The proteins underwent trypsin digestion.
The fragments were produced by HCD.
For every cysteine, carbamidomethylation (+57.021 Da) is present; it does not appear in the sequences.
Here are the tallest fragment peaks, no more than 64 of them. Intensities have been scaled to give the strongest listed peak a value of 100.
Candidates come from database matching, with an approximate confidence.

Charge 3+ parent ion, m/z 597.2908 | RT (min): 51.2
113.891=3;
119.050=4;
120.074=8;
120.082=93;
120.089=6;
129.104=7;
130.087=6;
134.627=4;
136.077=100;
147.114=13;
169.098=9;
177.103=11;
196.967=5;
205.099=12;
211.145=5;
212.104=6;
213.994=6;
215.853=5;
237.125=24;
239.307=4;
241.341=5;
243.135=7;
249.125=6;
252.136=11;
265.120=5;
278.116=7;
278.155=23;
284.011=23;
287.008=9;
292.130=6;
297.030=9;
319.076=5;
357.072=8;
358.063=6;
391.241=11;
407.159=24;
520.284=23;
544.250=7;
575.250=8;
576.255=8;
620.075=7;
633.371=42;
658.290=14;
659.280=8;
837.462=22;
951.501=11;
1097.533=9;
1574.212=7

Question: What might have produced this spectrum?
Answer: FGSDPATYNGFLEIMK (0.99)

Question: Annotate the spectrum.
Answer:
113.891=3 [?];
119.050=4 [?];
120.074=8 [?];
120.082=93 [F immonium];
120.089=6 [?];
129.104=7 [y1-H2O];
130.087=6 [y1-NH3];
134.627=4 [?];
136.077=100 [Y immonium];
147.114=13 [y1];
169.098=9 [int PA];
177.103=11 [a2];
196.967=5 [?];
205.099=12 [b2];
211.145=5 [?];
212.104=6 [?];
213.994=6 [?];
215.853=5 [?];
237.125=24 [int TY-CO];
239.307=4 [?];
241.341=5 [?];
243.135=7 [int LE];
249.125=6 [?];
252.136=11 [y4-NH3++];
265.120=5 [int TY];
278.116=7 [int YN];
278.155=23 [y2];
284.011=23 [?];
287.008=9 [?];
292.130=6 [b3];
297.030=9 [?];
319.076=5 [?];
357.072=8 [?];
358.063=6 [?];
391.241=11 [y3];
407.159=24 [b4];
520.284=23 [y4];
544.250=7 [?];
575.250=8 [b6];
576.255=8 [?];
620.075=7 [?];
633.371=42 [y5];
658.290=14 [b7-H2O];
659.280=8 [?];
837.462=22 [y7];
951.501=11 [y8];
1097.533=9 [y9-NH3];
1574.212=7 [?]

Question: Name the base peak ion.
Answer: The peak at m/z 136.077 is assigned to Y immonium, which represents the immonium ion of tyrosine.

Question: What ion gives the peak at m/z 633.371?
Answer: Identity of m/z 633.371: y5 - the last 5 residues (LEIMK), charge 1+.